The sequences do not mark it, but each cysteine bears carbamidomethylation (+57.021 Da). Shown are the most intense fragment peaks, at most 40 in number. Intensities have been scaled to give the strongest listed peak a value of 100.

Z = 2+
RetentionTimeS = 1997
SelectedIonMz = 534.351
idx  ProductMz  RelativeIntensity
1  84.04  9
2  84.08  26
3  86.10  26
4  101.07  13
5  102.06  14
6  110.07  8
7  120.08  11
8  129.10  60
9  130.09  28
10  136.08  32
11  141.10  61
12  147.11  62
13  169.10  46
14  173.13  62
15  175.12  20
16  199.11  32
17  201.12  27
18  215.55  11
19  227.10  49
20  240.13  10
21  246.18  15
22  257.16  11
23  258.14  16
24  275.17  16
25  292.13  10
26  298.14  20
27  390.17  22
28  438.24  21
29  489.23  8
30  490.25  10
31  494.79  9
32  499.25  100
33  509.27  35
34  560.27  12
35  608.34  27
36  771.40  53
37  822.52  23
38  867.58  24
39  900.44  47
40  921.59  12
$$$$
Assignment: TVLGRPVVVK
Conf.: 90%
PTMs: none
Formula: C49H90N14O12
Calculated mass: 1066.6863 Da
Intensity explained: 33%
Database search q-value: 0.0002
Peak identities: y1 147.11 | y2 246.18 | y8 867.58 | b2 201.12 | b8 822.52 | b9 921.59 | y1-H2O 129.10 | y1-NH3 130.09 | a2 173.13 | imm. K-NH3 84.08 | imm. L/I 86.10
Probable second peptide in the scan: APEYVAYQK, charge 2, m/z 534.77; its peaks: b2 169.10 | y2 275.17 | b3 298.14 | y3 438.24 | y4 509.27 | b5 560.27 | y5 608.34 | y6 771.40 | y7 900.44

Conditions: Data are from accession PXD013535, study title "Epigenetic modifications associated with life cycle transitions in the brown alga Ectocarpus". Sample source (organism): Ectocarpus siliculosus. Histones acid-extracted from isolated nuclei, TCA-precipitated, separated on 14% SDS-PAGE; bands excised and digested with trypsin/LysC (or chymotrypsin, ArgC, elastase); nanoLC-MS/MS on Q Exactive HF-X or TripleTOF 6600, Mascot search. Sample conditions: strain: Ec32; material: histones from isolated nuclei; extract: acid-extracted histones, SDS-PAGE gel band, protease digest. The proteins underwent trypsin digestion. The fragmentation method was HCD, and the measurements were made on Q Exactive HF-X.